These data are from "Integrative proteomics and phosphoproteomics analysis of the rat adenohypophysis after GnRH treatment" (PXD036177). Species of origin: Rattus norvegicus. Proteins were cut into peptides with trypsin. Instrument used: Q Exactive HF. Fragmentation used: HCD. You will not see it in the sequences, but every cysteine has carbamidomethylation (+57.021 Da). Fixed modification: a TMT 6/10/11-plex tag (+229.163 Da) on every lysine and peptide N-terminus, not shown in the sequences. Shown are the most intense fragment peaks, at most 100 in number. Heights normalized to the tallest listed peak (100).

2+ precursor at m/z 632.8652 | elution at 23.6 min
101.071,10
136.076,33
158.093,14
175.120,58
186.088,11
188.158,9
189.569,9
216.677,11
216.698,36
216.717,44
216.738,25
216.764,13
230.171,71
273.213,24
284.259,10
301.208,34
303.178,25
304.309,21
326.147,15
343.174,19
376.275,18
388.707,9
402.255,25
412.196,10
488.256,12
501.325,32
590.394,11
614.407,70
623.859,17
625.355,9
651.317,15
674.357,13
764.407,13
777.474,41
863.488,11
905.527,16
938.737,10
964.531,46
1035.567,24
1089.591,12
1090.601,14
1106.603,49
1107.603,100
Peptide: ATVLYQGQR
Certainty: 0.99
Molecular formula: C53[13C]4H94N15[15N]O16 | Mass error: +1.6 ppm | Explained intensity: 57% | Bonds covered: 8 of 8 | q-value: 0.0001 | From protein: Beta-2-glycoprotein 1 (Apoh, P26644) | Order not fixed by the main ion series: none
Annotation:
175.12,y1
303.18,y2
488.26,y4
651.32,y5
764.41,y6
863.49,y7
964.53,y8
301.21,b1
402.26,b2
501.33,b3
614.41,b4
777.47,b5
905.53,b6
1090.60,b8
158.09,y1-17
343.17,y3-17
273.21,a1
623.86,parent-18^2+
186.09,internal QG
101.07,imm Q
136.08,imm Y
230.17,cleaved tag